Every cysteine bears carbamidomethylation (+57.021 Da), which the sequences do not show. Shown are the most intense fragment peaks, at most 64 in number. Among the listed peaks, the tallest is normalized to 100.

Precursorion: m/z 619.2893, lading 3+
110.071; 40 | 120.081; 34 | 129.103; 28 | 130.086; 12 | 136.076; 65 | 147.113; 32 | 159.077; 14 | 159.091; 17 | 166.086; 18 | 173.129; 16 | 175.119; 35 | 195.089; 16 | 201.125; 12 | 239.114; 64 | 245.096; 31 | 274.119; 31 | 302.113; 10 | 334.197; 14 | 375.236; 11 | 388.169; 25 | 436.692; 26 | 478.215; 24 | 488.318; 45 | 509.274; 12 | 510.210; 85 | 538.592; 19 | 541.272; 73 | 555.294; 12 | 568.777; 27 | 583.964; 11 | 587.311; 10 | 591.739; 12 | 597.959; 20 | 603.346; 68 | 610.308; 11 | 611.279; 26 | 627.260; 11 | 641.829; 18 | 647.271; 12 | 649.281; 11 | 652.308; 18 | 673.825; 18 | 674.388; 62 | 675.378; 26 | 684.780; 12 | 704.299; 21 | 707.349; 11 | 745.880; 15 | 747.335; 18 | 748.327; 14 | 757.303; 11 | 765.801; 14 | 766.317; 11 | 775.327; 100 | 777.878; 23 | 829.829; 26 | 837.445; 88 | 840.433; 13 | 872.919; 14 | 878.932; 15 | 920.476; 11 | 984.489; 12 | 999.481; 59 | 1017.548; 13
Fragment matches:
* 175.119 = y1
* 375.236 = y3
* 488.318 = y4
* 603.346 = y5
* 674.388 = y6
* 837.445 = y7
* 984.489 = y8
* 541.272 = y9++
* 673.825 = y12++
* 777.878 = y14++
* 302.113 = b2
* 510.210 = b4
* 647.271 = b5
* 704.299 = b6
* 775.327 = b7
* 388.169 = b7++
* 436.692 = b8++
* 591.739 = b10++
* 627.260 = b11++
* 684.780 = b12++
* 509.274 = y9-CH4SO++
* 641.829 = y12-CH4SO++
* 745.880 = y14-CH4SO++
* 757.303 = b7-H2O
* 274.119 = a2
* 747.335 = a7
* 597.959 = p-CH4SO+++
* 173.129 = internal TV-CO
* 195.089 = internal HG
* 201.125 = internal TV
* 245.096 = internal PM[Oxidation]
* 110.071 = imm. H
* 136.076 = imm. Y
* 159.091 = imm. W
Top hit: DWAHHGAPM[Oxidation]YADLTVR
Confidence: 99%
Molecular formula: C82H118N24O24S
Error: -0.6 ppm
Intensity explained: 64%
Measured neutral mass: 1854.846 Da

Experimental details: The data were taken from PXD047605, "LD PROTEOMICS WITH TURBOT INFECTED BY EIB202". The origin of the sample is Scophthalmus maximus. Sample conditions: material: liver lipid droplets; time: 48 hours post-injection; treatment: PBS injection (control). The proteins underwent trypsin digestion. Fragmentation was carried out by HCD, with Q Exactive HF as the instrument.